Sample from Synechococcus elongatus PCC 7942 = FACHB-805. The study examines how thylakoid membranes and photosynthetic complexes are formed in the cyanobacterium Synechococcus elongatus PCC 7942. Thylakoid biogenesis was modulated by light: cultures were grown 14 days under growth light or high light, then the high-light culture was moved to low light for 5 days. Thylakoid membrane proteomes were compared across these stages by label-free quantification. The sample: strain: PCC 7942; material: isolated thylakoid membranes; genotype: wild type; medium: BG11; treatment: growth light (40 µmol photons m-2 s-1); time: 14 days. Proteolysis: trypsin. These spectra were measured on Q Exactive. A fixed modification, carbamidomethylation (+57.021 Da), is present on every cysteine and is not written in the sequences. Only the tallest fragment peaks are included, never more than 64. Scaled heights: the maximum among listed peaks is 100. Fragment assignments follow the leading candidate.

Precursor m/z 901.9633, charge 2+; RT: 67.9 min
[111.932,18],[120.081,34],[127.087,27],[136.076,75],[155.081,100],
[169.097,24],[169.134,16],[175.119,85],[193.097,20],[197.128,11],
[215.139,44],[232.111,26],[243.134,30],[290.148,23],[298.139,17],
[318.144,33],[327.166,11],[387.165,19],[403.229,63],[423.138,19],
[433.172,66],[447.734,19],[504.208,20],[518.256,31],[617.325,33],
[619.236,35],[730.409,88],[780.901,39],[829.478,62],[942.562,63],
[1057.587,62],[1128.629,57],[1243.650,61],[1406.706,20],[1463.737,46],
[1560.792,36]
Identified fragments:
175.119	y1
290.148	y2
403.229	y3
518.256	y4
617.325	y5
730.409	y6
829.478	y7
942.562	y8
1057.587	y9
1128.629	y10
1243.650	y11
1406.706	y12
1463.737	y13
1560.792	y14
780.901	y14++
243.134	b2
215.139	a2
127.087	internal-PG-CO
155.081	internal-PG
318.144	internal-PGY
433.172	internal-PGYD
504.208	internal-PGYDA
619.236	internal-PGYDAD
136.076	immonium Y
Candidate sequences: {"IEPGYDADLVLVDLDR": "99%"}
Mods: none | Theoretical neutral mass: 1801.9098 Da | Precursor mass error: +1.2 ppm | Share of listed intensity explained: 84% | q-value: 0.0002 | Order not fixed by the main ion series: I1-E2